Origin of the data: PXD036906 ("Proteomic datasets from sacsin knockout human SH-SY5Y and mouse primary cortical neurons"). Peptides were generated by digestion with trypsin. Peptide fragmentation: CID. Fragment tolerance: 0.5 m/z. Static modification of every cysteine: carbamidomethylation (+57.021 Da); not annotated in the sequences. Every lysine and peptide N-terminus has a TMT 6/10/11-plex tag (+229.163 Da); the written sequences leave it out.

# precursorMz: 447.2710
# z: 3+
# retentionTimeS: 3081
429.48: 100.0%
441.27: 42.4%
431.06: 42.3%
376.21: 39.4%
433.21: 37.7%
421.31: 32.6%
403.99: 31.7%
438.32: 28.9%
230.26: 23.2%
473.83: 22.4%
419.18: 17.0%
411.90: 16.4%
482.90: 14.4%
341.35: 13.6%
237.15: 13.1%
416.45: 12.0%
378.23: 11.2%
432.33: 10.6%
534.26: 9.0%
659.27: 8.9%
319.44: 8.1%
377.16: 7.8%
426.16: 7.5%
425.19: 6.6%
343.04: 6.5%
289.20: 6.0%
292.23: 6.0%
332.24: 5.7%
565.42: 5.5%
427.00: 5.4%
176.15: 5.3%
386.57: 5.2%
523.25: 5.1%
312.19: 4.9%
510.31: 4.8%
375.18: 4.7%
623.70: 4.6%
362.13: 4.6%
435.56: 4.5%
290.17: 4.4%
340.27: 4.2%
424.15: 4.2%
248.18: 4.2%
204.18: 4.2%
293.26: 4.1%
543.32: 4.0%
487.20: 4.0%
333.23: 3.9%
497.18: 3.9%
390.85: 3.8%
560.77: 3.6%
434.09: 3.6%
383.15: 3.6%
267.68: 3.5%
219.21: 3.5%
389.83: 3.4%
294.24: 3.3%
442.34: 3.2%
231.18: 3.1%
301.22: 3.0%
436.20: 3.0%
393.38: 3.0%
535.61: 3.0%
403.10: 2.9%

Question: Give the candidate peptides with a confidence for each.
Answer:
#1 AASSLFSAK: probable

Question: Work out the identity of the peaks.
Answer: [(230.26, "b3++"), (301.22, "b1+"), (341.35, "y4++"), (376.21, "y1+"), (377.16, "y1+ 13C"), (403.99, "b6++"), (431.06, "a3+"), (432.33, "y6-H2O++"), (438.32, "b7-H2O++"), (473.83, "b8-H2O++"), (482.90, "b8++"), (534.26, "y3+"), (659.27, "b5+")]